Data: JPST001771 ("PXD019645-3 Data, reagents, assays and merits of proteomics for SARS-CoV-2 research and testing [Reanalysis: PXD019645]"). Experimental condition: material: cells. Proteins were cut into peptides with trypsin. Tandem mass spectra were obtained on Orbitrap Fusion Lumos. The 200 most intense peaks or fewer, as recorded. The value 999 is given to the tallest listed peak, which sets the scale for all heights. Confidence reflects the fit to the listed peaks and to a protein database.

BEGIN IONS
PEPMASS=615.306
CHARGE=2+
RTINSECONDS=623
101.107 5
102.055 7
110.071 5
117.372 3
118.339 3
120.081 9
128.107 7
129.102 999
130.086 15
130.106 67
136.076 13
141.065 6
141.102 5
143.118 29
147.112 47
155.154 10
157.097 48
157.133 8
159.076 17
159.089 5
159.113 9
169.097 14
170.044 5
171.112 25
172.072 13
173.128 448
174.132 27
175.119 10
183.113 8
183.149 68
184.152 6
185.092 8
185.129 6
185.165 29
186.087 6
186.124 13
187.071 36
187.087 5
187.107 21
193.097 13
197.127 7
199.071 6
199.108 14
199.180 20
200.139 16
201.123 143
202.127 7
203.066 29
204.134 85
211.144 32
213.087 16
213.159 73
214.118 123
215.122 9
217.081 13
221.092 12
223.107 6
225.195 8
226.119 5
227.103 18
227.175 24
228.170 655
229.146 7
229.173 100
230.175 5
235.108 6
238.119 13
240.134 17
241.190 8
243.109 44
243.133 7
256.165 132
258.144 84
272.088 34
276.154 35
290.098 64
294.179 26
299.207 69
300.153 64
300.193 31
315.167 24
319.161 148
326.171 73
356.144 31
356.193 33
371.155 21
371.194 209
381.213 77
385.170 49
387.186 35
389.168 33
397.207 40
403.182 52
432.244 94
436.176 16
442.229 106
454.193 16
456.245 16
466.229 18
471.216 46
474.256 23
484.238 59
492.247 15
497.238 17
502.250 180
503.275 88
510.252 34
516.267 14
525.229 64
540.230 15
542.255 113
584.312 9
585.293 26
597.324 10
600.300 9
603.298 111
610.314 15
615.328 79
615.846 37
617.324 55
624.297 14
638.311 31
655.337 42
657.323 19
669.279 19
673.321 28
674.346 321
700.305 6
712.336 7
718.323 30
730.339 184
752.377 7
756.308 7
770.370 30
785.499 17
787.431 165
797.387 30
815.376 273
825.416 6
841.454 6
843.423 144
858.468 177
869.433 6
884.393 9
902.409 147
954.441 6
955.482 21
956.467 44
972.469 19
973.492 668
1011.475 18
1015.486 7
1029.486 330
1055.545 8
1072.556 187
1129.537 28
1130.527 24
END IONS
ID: SLGELGYESFK
Conf.: 0.99
PTMs: none | Monoisotopic mass: 1228.5976 Da | Explained intensity: 30% | Backbone bonds with an ion: 9 of 10 | Stretches of unproven order: S1-L2
Fragment annotation: 129.102 y1-18; 173.128 a2; 1029.486 y9; 730.339 y6; 843.423 y7; 201.123 b2; 258.144 b3; 381.213 y3; 130.106 y1-18 M+1; 147.112 y1; 387.186 b4; 510.252 y4; 673.321 y5; 174.132 a2 M+1; 294.179 y2; 972.469 y8; 1011.475 y9-18; 240.134 b3-18; 492.247 y4-18; 130.086 y1-17; 136.076 imm Y; 120.081 imm F; 183.113 b2-18; 202.127 b2 M+1; 102.055 imm E; 825.416 y7-18; 101.107 imm K